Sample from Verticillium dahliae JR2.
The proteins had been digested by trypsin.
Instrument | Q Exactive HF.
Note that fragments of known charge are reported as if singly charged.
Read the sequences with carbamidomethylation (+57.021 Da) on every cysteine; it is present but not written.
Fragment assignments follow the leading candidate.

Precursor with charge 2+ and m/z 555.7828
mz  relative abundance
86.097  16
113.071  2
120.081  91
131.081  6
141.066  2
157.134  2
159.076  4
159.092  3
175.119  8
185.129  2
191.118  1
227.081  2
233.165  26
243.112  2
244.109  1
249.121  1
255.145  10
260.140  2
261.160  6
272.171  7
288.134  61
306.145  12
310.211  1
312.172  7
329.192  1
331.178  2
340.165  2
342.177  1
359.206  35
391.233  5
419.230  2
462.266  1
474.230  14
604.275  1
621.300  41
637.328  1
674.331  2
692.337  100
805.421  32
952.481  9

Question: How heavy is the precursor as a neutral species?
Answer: 1109.551 Da; that is (m/z − 1.00728) times 2.

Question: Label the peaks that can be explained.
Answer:
m/z 175.119: y(1)
m/z 272.171: y(2)
m/z 359.206: y(3)
m/z 474.230: y(4)
m/z 621.300: y(5)
m/z 692.337: y(6)
m/z 805.421: y(7)
m/z 952.481: y(8)
m/z 159.076: b(2)
m/z 306.145: b(3)
m/z 419.230: b(4)
m/z 255.145: y(2)-NH3
m/z 342.177: y(3)-NH3
m/z 604.275: y(5)-NH3
m/z 674.331: y(6)-H2O
m/z 141.066: b(2)-H2O
m/z 288.134: b(3)-H2O
m/z 131.081: a(2)
m/z 391.233: a(4)
m/z 157.134: int. IA-CO
m/z 185.129: int. IA
m/z 233.165: int. FI-CO
m/z 249.121: int. TF
m/z 261.160: int. FI
m/z 86.097: imm(L/I)
m/z 120.081: imm(F)

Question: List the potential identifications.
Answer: GTFIAFDSPR
Confidence: 0.99

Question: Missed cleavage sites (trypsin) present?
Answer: Zero.

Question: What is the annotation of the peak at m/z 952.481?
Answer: The signal at m/z 952.481 is annotated y(8): the last 8 residues (FIAFDSPR), charge 1+.

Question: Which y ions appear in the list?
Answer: y1, y2, y3, y4, y5, y6, y7 and y8.

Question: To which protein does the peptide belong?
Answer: 4-aminobutyrate aminotransferase (BJF96_g4527, A0AA44WIH1), residues 444 to 453; the same sequence is also encoded elsewhere (other genes: 1).